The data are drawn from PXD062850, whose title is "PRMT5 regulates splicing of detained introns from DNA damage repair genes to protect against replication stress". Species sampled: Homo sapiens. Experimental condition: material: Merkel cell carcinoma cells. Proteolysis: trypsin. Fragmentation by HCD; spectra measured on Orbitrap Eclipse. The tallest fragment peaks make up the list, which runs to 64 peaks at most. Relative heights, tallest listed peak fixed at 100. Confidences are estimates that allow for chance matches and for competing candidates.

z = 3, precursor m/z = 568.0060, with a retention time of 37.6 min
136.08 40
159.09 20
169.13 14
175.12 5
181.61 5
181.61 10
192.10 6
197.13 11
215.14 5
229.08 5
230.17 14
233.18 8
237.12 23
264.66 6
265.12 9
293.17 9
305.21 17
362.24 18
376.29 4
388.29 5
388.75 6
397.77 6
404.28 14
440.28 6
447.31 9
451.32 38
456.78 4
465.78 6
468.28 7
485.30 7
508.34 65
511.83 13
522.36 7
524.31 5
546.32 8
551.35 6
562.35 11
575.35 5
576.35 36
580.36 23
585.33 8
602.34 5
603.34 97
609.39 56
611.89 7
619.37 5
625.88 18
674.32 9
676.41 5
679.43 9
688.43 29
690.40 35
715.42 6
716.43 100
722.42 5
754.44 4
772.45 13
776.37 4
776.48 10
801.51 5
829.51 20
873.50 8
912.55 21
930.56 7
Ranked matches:
* [TMTpro]-GPSGLLTYTGK[TMTpro] (very strong, 99%)
Elemental formula: C65[13C]14H130N14[15N]4O22; Theoretical neutral mass: 1700.9958 Da; Backbone bonds with an ion: 9 of 10; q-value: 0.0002; Protein: NADH-cytochrome b5 reductase 1 (CYB5R1, Q9UHQ9); Residues: 148-158; Species: Homo sapiens; Observed mass: 1700.996 Da
Ions assigned: 451.32 (y1) | 508.34 (y2) | 609.39 (y3) | 772.45 (y4) | 873.50 (y5) | 362.24 (b1) | 546.32 (b3) | 603.34 (b4) | 716.43 (b5) | 829.51 (b6) | 930.56 (b7) | 754.44 (y4-H2O) | 585.33 (b4-H2O) | 912.55 (b7-H2O) | 575.35 (a4) | 688.43 (a5) | 801.51 (a6) | 197.13 (internal LT-H2O) | 215.14 (internal LT) | 237.12 (internal TY-CO) | 265.12 (internal TY) | 468.28 (internal PSGLL) | 136.08 (Imm-Y) | 305.21 (intact tag)